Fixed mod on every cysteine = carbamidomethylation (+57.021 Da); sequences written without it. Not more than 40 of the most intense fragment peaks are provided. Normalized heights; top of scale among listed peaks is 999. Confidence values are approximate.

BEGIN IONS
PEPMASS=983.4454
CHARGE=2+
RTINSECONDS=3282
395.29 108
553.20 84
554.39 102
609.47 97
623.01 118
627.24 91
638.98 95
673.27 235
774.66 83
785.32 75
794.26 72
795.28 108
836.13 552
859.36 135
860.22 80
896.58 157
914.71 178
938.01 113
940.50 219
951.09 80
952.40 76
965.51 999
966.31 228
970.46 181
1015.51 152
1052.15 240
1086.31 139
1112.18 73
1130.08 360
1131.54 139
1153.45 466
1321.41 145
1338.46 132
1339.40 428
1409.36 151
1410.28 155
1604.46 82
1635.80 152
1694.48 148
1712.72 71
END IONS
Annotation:
836.13	y7
1153.45	y10
1339.40	y11
1130.08	b10
1052.15	y9
673.27	y6
1410.28	y12
1015.51	b9
1694.48	b15-H2O
1321.41	y11-H2O
859.36	y15²⁺
795.28	b7-H2O
627.24	b6
774.66	y13²⁺
1604.46	y14
951.09	y8
785.32	a7
1112.18	b10-H2O
1712.72	b15
Top hit: FTIGHAWTTDYGCSDTK(+6.02), very strong
Theoretical neutral mass: 1964.8670 Da; Error: +4.7 ppm; Share of listed intensity explained: 50%

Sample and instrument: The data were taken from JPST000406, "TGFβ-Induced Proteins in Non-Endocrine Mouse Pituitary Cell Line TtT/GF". The biological material was derived from Mus musculus. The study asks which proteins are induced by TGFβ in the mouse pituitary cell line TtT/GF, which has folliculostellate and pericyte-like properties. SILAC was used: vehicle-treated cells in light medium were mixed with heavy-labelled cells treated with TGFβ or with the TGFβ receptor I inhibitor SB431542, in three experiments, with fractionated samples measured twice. Sample conditions: strain: TtT/GF; material: cultured cells; silac mix: vehicle (light) and SB431542 TGFβ receptor I inhibitor (heavy); fraction: fraction 8. Proteolytic enzyme: trypsin. Acquisition was done on LTQ Orbitrap. Low-resolution MS/MS; allow 0.5 m/z on fragment masses.